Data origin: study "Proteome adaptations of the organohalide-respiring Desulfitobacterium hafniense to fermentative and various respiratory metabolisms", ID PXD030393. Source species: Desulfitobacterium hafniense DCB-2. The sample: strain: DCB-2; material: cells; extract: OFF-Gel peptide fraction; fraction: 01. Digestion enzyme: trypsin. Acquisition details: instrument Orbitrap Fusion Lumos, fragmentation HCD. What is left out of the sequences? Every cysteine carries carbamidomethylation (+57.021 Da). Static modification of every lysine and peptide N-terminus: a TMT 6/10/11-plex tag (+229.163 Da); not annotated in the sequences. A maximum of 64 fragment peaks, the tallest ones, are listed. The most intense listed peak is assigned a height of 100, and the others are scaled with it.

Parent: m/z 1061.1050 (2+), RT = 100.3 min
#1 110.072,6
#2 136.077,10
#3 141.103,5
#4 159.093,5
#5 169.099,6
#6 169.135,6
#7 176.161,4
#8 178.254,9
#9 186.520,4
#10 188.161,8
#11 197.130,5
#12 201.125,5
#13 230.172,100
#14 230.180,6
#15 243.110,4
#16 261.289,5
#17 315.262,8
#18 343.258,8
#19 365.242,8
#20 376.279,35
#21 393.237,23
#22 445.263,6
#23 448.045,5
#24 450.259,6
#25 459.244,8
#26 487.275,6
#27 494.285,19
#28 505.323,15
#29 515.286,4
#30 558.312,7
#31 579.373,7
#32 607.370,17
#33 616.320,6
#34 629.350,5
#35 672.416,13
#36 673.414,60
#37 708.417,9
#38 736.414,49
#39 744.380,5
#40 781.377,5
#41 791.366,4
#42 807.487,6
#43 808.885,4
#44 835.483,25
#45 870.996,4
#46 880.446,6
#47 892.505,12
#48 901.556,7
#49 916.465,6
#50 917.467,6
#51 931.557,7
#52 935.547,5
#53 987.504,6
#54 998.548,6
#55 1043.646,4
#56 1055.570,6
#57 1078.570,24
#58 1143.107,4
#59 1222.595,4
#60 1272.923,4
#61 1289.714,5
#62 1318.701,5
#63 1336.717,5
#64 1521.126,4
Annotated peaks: 230.172 -> intact tag | 673.414 -> y4 | 736.414 -> b4 | 376.279 -> y1 | 835.483 -> b5 | 1078.570 -> b8 | 393.237 -> b1 | 494.285 -> b2 | 607.370 -> b3 | 505.323 -> y2 | 892.505 -> b6 | 136.077 -> immonium Y | 708.417 -> a4 | 365.242 -> a1 | 579.373 -> a3 | 169.099 -> int. PA | 807.487 -> a5 | 201.125 -> int. IS | 141.103 -> int. PA-CO | 1043.646 -> y8
First choice: YTLEVGADISGIPAEK
Match probability: 99%
Modifications: only the fixed ones; Elemental formula: C90[13C]8H159N19[15N]2O30; Monoisotopic mass: 2120.1771 Da; Error: +8.7 ppm; Matched intensity: 64%; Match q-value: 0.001; Protein match: Formate dehydrogenase, alpha subunit (Dhaf_4271, B8FUK6); Position in protein: 365-380; Organism: Desulfitobacterium hafniense